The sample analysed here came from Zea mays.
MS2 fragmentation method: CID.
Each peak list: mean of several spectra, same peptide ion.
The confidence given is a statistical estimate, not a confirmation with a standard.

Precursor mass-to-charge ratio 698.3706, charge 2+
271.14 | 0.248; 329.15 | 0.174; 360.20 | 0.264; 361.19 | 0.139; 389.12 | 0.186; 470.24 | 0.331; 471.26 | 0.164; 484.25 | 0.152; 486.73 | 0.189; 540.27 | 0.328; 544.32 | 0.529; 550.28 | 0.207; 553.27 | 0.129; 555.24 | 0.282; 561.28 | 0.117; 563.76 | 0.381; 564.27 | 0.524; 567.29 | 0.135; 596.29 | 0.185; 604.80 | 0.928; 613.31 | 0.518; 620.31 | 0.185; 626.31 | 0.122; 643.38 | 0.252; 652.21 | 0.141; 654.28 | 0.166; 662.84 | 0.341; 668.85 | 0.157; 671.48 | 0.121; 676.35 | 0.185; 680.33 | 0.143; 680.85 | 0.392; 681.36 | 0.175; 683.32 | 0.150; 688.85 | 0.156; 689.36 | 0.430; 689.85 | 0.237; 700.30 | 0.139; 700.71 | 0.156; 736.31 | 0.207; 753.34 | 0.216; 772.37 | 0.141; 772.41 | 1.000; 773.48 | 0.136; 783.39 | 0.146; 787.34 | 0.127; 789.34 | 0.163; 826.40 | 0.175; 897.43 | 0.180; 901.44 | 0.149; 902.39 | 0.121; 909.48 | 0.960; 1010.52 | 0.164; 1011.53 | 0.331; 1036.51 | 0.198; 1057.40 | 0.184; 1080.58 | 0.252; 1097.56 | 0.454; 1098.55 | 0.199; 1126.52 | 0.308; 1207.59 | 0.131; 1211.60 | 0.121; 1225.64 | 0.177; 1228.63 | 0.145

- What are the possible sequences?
  - AVQSTHEVALANR: firm

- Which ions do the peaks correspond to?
  y3	360.20
y10-H2O^2+	540.27
y5	544.32
y11-NH3^2+	604.80
y11^2+	613.31
y6	643.38
y12^2+	662.84
parent-H2O^2+	689.36
parent-NH3^2+	689.85
b7-NH3	736.31
b7	753.34
y7	772.41
y8	909.48
y9	1010.52
b10	1036.51
y10	1097.56
y10 M+1	1098.55
y11-H2O	1207.59
y11	1225.64

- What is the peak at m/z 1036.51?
  m/z 1036.51 is due to b10, that is, the first 10 residues (AVQSTHEVAL), charge 1+.

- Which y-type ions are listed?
  y3, y5, y6, y7, y8, y9, y10, y11 and y12.